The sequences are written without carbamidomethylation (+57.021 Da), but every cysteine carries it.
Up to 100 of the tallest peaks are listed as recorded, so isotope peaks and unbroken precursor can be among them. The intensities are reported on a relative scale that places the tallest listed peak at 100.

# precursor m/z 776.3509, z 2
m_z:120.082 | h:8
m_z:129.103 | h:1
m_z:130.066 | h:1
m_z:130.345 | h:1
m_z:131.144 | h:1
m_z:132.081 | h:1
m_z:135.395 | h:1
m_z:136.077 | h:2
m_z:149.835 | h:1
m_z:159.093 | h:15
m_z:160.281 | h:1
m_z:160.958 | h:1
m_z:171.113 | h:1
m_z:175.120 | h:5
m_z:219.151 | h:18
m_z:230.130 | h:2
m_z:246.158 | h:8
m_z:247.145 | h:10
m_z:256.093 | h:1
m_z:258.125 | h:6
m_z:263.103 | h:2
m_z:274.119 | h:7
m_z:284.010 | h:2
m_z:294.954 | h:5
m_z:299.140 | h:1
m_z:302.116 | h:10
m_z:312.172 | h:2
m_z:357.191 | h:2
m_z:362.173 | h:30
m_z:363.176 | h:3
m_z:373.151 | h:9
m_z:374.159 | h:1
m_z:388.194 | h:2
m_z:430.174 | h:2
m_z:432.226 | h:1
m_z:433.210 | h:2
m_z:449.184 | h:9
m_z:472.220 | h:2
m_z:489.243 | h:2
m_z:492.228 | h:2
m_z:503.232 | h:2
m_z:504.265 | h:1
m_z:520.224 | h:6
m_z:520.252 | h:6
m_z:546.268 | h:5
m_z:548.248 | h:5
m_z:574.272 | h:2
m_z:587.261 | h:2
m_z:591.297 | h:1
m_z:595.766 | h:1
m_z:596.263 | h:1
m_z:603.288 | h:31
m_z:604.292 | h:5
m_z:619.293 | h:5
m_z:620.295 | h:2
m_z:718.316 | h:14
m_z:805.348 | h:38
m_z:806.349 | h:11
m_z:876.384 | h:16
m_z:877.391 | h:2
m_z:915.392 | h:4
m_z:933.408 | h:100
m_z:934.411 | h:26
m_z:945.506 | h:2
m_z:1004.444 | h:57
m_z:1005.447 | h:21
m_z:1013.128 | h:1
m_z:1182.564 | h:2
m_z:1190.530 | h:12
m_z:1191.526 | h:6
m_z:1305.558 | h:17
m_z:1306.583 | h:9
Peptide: VFDWAGASDGGGGEAR
Certainty: 0.99
Not ruled out: none
Elemental formula: C66H94N20O24
Theoretical neutral mass: 1550.6750 Da
Precursor error: +7.9 ppm
Intensity explained: 91%
Bond coverage: 13 of 15
Order taken from the database: V1-F2, G13-E14
Explained peaks: y1 = 175.120; y2 = 246.158; y4 = 432.226; y5 = 489.243; y6 = 546.268; y7 = 603.288; y8 = 718.316; y9 = 805.348; y10 = 876.384; y11 = 933.408; y12 = 1004.444; y13 = 1190.530; y13 2+ = 595.766; y14 = 1305.558; b2 = 247.145; b3 = 362.173; b4 = 548.248; b5 = 619.293; y3-H2O = 357.191; y5-NH3 = 472.220; y11-H2O = 915.392; y13-NH3 2+ = 587.261; a2 = 219.151; a5 = 591.297; WA-CO internal = 230.130; WA internal = 258.125; FD internal = 263.103; DW-CO internal = 274.119; DW internal = 302.116; DWA internal = 373.151; DWAG internal = 430.174; FDW internal = 449.184; FDWA internal = 520.224; imm(F) = 120.082; imm(W) = 159.093; b3 isotope = 363.176; y13 2+ isotope = 596.263; y7 isotope = 604.292; b5 isotope = 620.295; y9 isotope = 806.349; y10 isotope = 877.391; y11 isotope = 934.411; y12 isotope = 1005.447; y13 isotope = 1191.526

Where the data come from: The biological source of the sample is Homo sapiens. Fragmentation | HCD.